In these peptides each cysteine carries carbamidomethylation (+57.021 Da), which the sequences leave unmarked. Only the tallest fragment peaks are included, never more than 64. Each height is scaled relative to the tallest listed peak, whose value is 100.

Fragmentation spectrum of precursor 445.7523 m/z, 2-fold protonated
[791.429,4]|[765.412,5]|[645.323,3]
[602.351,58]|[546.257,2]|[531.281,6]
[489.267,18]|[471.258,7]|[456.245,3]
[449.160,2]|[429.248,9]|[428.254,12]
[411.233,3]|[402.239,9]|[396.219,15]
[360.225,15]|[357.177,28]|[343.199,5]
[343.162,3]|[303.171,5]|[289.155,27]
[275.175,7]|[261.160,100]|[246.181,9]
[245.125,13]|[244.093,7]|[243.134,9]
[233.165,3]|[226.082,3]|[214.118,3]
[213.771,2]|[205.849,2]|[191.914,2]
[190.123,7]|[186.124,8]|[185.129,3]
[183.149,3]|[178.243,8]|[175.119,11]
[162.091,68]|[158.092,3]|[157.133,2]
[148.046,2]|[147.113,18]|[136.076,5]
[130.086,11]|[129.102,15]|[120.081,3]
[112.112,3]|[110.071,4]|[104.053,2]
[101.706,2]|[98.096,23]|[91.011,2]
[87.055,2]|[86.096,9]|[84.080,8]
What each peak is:
mz,ion
147.113,y1 +K
246.181,y2 +V
360.225,y3 +N
489.267,y4 +E
602.351,y5 +L
765.412,y6 +Y
289.155,b2 +(+26.02)-VY
402.239,b3 +L
531.281,b4 +E
645.323,b5 +N
129.102,y1-H2O
130.086,y1-NH3
343.199,y3-NH3
471.258,y4-H2O
98.096,a1
261.160,a2
186.124,NV-CO internal
214.118,NV internal
226.082,EN-H2O internal
243.134,LE internal
244.093,EN internal
343.162,ENV internal
357.177,LEN internal
456.245,LENV internal
84.080,K-NH3 immonium
86.096,L/I immonium
87.055,N immonium
136.076,Y immonium
ID: (+26.02)-VYLENVK
Probability correct: 0.80

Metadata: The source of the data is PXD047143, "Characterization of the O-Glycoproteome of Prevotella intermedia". The sample analysed here came from Prevotella intermedia ATCC 25611 = DSM 20706. Experimental condition: strain: ATCC 25611. Cleaved with trypsin. Mass spectrometer Orbitrap Fusion Lumos, fragmentation HCD.